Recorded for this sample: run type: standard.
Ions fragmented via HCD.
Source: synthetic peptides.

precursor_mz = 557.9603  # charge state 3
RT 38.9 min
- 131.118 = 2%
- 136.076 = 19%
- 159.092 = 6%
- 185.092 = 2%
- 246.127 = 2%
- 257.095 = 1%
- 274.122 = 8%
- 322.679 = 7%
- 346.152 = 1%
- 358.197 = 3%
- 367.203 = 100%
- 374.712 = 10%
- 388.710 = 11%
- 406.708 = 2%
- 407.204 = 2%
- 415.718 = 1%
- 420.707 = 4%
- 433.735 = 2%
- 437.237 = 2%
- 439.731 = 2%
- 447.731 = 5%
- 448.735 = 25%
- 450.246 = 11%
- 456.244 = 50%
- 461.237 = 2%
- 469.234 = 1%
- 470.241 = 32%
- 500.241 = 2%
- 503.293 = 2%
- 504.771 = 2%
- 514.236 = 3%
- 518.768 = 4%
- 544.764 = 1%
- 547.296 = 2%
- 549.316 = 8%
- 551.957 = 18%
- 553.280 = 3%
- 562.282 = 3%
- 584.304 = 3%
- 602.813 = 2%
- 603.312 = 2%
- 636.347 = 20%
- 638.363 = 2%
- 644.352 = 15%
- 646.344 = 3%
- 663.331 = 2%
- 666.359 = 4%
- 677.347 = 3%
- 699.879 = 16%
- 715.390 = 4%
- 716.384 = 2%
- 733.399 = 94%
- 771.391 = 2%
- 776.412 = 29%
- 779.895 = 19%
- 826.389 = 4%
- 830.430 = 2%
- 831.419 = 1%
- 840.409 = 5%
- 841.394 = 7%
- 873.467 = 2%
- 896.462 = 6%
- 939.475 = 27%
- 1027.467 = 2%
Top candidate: IC(cam)GKAFVYPSVFQR
Certainty: almost certain, 99%
Close rivals: nothing close
Modifications: carbamidomethylation on C2; Molecular formula: C78H118N20O19S; Calculated monoisotopic mass: 1670.8603 Da; Precursor error: -0.7 ppm; Explained intensity: 74%; Order not shown by the fragments: G3-F6, F12-R14
Fragment assignments:
m/z 136.08: imm. Y
m/z 185.09: PS internal
m/z 246.13: a2
m/z 274.12: b2
m/z 346.15: C(cam)GK internal
m/z 358.20: y6-18^2
m/z 367.20: y6^2
m/z 388.71: b7^2
m/z 439.73: y7-18^2
m/z 448.74: y7^2
m/z 450.25: y3
m/z 461.24: b8-18^2
m/z 470.24: b8^2
m/z 518.77: b9^2
m/z 549.32: y4
m/z 551.96: p-18^3
m/z 553.28: b10-18^2
m/z 562.28: b10^2
m/z 602.81: b11-18^2
m/z 603.31: b11-18^2+i
m/z 636.35: y5
m/z 677.35: b6
m/z 699.88: y12^2
m/z 715.39: y6-18
m/z 733.40: y6
m/z 776.41: b7
m/z 779.90: y13^2
m/z 896.46: y7
m/z 939.48: b8